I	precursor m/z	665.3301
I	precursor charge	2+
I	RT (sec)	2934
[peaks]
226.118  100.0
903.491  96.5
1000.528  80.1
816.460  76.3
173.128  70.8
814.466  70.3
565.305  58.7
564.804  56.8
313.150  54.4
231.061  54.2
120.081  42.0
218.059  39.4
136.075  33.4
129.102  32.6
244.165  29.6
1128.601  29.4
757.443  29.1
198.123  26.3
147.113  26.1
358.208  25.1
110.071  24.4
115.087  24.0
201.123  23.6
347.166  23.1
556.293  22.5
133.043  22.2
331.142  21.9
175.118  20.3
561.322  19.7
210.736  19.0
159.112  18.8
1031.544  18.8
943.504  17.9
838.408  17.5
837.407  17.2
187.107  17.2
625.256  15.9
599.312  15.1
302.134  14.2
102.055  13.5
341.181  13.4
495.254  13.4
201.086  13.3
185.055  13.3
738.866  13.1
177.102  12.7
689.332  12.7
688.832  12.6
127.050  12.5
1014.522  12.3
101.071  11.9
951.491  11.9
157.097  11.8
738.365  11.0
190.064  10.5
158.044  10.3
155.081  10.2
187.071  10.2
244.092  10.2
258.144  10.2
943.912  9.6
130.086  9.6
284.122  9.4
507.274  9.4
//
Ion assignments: 147.113 (y1 +K) | 561.322 (y5) | 757.443 (y7 +PV) | 814.466 (y8 +G) | 943.504 (y9 +E) | 1000.528 (y10 +G) | 231.061 (b2 +N(+0.98)D) | 129.102 (y1-H2O) | 130.086 (y1-NH3) | 302.134 (a3) | 102.055 (imm E)
Shortlist:
#1 N(+0.98)DVGEGPVSDIVK - 98%
Modified residues: deamidation on N1
Molecular formula: C56H92N14O23
Calculated monoisotopic mass: 1328.6460 Da
Precursor mass error: -0.2 ppm
Intensity explained: 22%
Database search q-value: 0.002

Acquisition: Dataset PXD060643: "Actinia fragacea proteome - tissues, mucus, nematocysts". This one is from Actinia fragacea. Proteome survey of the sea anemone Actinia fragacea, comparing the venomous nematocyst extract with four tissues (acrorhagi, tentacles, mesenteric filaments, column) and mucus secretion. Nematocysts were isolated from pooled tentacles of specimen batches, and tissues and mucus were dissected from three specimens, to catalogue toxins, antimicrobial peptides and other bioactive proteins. Experimental condition: extract: SDT buffer protein extract, trypsin digest. Digestion: trypsin. The spectra were recorded on Q Exactive HF.